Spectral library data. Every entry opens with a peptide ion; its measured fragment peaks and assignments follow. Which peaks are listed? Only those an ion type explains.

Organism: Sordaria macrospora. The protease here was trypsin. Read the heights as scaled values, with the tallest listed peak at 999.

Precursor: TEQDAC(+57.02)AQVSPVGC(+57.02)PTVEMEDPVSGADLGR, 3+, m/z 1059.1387
232.14 (54) <y2>,
284.16 (27) <VSP internal>,
345.22 (168) <y3>,
360.13 (37) <C(+57.02)AQ internal>,
414.18 (74) <PVGC(+57.02) internal>,
427.22 (57) <PTVE internal>,
460.25 (66) <y4>,
527.21 (28) <b5-H2O>,
531.28 (22) <y5>,
545.22 (47) <b5>,
588.31 (117) <y6>,
675.34 (240) <y7>,
705.25 (46) <b6>,
758.28 (42) <b7-H2O>,
774.42 (31) <y8>,
776.29 (62) <b7>,
871.46 (999) <y9>,
886.34 (32) <b8-H2O>,
887.33 (40) <b8-NH3>,
904.35 (88) <b8>,
985.40 (38) <b9-H2O>,
986.49 (305) <y10>,
1003.41 (176) <b9>,
1043.48 (28) <y20 2+>,
1072.43 (44) <b10-H2O>,
1090.44 (65) <b10>,
1097.51 (27) <y11-H2O>,
1115.53 (241) <y11>,
1187.49 (32) <b11>,
1246.57 (274) <y12>,
1286.57 (23) <b12>,
1287.56 (25) <b12 isotope>,
1357.59 (68) <y13-H2O>,
1375.62 (429) <y13>,
1474.69 (85) <y14>,
1655.74 (24) <y16-NH3>,
1672.80 (219) <y16>,
1673.79 (400) <y16 isotope>,
1889.84 (36) <y18>,
2172.99 (180) <y21>
Confidence: firm, 99%

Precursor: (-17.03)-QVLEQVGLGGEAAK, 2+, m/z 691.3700
102.06 (41) <imm. E>,
129.10 (35) <y1-H2O>,
130.09 (30) <y1-NH3>,
147.11 (51) <y1>,
183.11 (33) <a2>,
200.14 (30) <y2-H2O>,
211.11 (18) <b2>,
215.14 (41) <LE-CO internal>,
218.15 (83) <y2>,
228.13 (31) <QV internal>,
240.10 (136) <EQ-H2O internal>,
243.13 (308) <LE internal>,
258.11 (163) <EQ internal>,
285.16 (25) <QVG internal>,
289.19 (116) <y3>,
296.20 (54) <a3>,
315.13 (25) <GGEA internal>,
324.19 (250) <b3>,
353.18 (33) <LEQ-H2O internal>,
371.19 (213) <LEQ internal>,
414.20 (34) <EQVG internal>,
418.23 (24) <y4>,
425.24 (26) <a4>,
453.23 (182) <b4>,
456.25 (17) <y10-H2O 2+>,
457.24 (14) <y5-H2O>,
470.26 (58) <VLEQ internal>,
475.25 (70) <y5>,
532.27 (455) <y6>,
563.28 (35) <b5-H2O>,
581.29 (97) <b5>,
645.36 (117) <y7>,
662.35 (33) <b6-H2O>,
680.36 (106) <b6>,
684.36 (11) <y8-H2O>,
702.38 (999) <y8>,
737.38 (17) <b7>,
801.45 (424) <y9>,
912.47 (153) <y10-NH3>,
929.51 (146) <y10>,
1040.54 (10) <y11-H2O>,
1058.55 (57) <y11>
Confidence: firm, 99%

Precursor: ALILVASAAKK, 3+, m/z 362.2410
84.08 (32) <imm. K-NH3>,
86.10 (999) <imm. L/I>,
129.10 (140) <y1-H2O>,
130.09 (15) <y1-NH3>,
143.12 (21) <VA-CO internal>,
147.11 (37) <y1>,
157.13 (489) <a2>,
159.08 (14) <AS internal>,
171.11 (26) <VA internal>,
185.13 (178) <b2>,
185.16 (171) <LV-CO internal>,
199.18 (376) <LI-CO internal>,
200.14 (56) <AK internal>,
212.10 (13) <ASA-H2O internal>,
213.16 (72) <LV internal>,
227.18 (225) <LI internal>,
230.11 (22) <ASA internal>,
257.20 (13) <y2-H2O>,
275.21 (58) <y2>,
298.21 (51) <b3>,
301.15 (51) <ASAA internal>,
337.71 (20) <y7 2+>,
346.24 (44) <y3>,
394.25 (23) <y8 2+>,
417.28 (37) <y4>,
450.80 (12) <y9 2+>,
504.31 (143) <y5>,
557.34 (25) <y6-H2O>,
575.35 (410) <y6>,
656.41 (10) <y7-H2O>,
674.42 (454) <y7>,
787.50 (142) <y8>
Confidence: firm, 99%